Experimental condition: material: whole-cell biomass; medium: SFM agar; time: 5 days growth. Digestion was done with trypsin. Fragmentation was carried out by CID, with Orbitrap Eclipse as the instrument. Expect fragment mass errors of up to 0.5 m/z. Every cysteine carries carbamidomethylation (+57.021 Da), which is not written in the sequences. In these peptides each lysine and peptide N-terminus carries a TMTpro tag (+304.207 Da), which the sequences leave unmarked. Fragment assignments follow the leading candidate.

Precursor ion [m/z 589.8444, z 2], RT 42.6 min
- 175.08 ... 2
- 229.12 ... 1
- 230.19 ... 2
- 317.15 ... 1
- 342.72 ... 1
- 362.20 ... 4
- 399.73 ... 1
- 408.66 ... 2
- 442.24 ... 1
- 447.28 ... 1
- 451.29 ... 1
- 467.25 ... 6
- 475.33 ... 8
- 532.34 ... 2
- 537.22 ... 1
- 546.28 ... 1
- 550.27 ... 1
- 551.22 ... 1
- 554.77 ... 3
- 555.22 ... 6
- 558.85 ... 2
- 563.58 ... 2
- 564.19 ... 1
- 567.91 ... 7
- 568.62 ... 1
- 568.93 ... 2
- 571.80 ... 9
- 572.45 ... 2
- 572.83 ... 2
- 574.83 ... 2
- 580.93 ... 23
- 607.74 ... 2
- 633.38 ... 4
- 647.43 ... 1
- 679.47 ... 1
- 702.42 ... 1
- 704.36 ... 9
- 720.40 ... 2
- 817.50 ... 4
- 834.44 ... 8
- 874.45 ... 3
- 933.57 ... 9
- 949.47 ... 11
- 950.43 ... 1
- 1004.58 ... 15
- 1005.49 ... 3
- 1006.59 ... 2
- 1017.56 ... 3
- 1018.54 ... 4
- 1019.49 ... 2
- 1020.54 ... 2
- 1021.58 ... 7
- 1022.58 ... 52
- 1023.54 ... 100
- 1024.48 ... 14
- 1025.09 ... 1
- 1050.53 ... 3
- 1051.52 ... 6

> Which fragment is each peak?
precursor-H2O^2 (580.93) | b_8 (1004.58) | y_7 (704.36) | b_7 (933.57) | b_2 (475.33) | b_6 (834.44) | b_1 (362.20) | b_4 (633.38) | b_8 M+1 (1005.49) | y_4^2 (230.19) | b_5 (720.40) | b_3 (532.34) | y_1 (175.08)

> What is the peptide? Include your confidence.
GIGTSNVAR
Confidence in the match: 99%

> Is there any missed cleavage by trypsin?
It has none.